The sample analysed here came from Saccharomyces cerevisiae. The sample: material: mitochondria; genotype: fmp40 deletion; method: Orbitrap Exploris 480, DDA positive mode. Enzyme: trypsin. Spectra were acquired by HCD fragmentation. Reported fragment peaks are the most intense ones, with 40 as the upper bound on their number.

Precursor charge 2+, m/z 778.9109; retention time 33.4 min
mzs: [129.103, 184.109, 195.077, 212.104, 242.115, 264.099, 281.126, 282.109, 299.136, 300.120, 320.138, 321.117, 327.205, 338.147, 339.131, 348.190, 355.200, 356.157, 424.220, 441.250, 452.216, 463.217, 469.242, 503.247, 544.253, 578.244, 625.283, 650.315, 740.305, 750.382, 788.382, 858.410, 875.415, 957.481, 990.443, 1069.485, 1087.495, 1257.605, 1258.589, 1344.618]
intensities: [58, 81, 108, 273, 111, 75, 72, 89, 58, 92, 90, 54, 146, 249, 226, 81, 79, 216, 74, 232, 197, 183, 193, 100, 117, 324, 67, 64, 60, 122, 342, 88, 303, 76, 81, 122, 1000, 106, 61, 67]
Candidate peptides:
1. VGGTTAIVAHFPSN[Deamidated]GK | 0.50
2. something else | 0.50
Assigned peaks: 503.247 -> y5 | 650.315 -> y6 | 858.410 -> y8 | 957.481 -> y9 | 469.242 -> b6-H2O | 129.103 -> a2